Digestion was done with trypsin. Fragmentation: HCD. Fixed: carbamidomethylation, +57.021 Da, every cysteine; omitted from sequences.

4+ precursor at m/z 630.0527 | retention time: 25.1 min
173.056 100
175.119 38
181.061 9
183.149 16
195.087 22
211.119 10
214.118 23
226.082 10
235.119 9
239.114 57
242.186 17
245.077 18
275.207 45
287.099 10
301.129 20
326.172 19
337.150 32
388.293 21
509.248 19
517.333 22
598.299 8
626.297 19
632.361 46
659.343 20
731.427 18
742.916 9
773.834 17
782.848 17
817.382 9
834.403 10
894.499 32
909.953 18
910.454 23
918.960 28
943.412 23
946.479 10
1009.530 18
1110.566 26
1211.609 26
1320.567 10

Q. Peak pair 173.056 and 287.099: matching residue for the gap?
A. Delta = 114.043; match: asparagine (N) (residue mass 114.043).

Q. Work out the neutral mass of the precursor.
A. 2516.182 Da = 4 × (m/z − 1.00728).

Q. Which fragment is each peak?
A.
275.207 y(2) +KK
388.293 y(3) +I
517.333 y(4) +E
632.361 y(5) +D
731.427 y(6) +V
894.499 y(7) +Y
1009.530 y(8) +D
1110.566 y(9) +T
1211.609 y(10) +T
918.960 y(15)++
173.056 b(1) +[+43.0058]-E
287.099 b(2) +N
943.412 b(16)++
909.953 y(15)-H2O++
910.454 y(15)-NH3++
211.119 int. TH-CO
235.119 int. HP
239.114 int. TH
242.186 int. IK
245.077 int. DE
301.129 int. YH
326.172 int. PID
626.297 int. PIDYH

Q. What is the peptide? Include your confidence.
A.
- [+43.0058]-ENGVTHPIDYHTTDYVDEIKK (0.99)